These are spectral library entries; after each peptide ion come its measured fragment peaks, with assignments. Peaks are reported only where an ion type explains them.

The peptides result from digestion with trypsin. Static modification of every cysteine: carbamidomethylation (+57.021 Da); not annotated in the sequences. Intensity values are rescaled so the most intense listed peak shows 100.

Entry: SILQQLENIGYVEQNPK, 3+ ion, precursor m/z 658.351
147.114/25 y1
201.127/20 b2
244.170/31 y2
469.241/12 y4-17
486.264/44 y4
597.312/20 y5-18
615.313/62 y5
714.373/100 y6
877.439/51 y7
926.502/39 b8
934.472/75 y8
934.493/25 y16-18(2+)
1047.545/19 y9
1096.625/25 b10
1259.678/33 b11
Confidence: high, 99%

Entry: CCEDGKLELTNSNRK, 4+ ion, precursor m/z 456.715
129.103/100 y1-18
504.286/90 y4
537.804/59 y9(2+)
565.145/94 b4
618.328/51 y5
622.150/33 b5
702.354/41 y6-17
719.388/31 y6
750.268/44 b6
832.457/41 y7
846.325/20 b7-17
Confidence: high, 99%

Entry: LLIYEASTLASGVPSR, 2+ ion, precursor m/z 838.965
199.178/28 a2
227.176/98 b2
293.113/45 YE internal
341.188/28 y3-18
359.209/100 y3
515.303/39 y5
673.363/28 y7
887.485/41 y9
974.518/71 y10
1004.550/28 b9
1174.611/55 y12
1337.665/56 y13
Confidence: high, 99%